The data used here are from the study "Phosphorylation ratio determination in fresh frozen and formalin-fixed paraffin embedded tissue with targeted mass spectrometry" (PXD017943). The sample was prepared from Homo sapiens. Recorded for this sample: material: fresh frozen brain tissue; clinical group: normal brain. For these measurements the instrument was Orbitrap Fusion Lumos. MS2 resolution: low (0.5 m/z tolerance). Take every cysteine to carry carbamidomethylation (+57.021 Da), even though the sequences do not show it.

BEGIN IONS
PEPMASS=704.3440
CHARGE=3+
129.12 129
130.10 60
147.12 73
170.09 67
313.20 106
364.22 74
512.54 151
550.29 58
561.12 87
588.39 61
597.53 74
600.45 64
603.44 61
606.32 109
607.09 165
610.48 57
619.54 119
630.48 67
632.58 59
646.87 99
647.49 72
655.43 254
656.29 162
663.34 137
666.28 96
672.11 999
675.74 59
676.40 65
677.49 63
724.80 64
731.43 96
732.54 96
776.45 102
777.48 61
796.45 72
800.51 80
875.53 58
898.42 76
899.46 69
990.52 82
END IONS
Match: TDS[+79.9663]RDKPLKDVIIADCGK
Match probability: 55%
Also possible: T[+79.9663]DSRDKPLKDVIIADCGK (40%)
Source protein: Peptidyl-prolyl cis-trans isomerase B (PPIB, P23284) | Observed mass: 2110.010 Da
Annotated peaks (first sequence): 129.12 y1-H2O, 147.12 y1, 364.22 y3, 512.54 b9-H3PO4^2+ or b14-H3PO4^3+, 550.29 y5, 561.12 b9^2+, 619.54 b11-H3PO4^2+, 663.34 y6, 672.11 precursor-H3PO4^3+, 724.80 b12^2+, 732.54 b13-H3PO4^2+, 776.45 y7, 875.53 y8, 990.52 y9